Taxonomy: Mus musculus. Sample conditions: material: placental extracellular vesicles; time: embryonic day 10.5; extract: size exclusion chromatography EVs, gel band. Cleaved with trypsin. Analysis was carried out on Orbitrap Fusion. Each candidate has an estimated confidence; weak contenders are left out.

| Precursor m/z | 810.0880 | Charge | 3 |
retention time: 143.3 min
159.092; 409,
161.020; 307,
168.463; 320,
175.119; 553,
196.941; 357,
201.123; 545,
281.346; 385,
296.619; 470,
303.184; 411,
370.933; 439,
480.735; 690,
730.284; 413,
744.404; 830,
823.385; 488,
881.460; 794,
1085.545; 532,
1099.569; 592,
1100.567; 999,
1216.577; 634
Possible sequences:
1) SKEQEELLQMIQNLQEALQR, 0.90
Elemental formula: C102H174N30O36S; Calculated mass: 2427.2428 Da; Bond coverage: 6 of 19; Organism: Mus musculus; Measured neutral mass: 2427.242 Da; Residues whose order the peaks leave open: S1-Q9, Q12-L14, Q15-L18
Fragment annotation: 175.12 -> y1, 303.18 -> y2, 744.40 -> y6, 1085.55 -> b9, 1099.57 -> y9, 1216.58 -> b10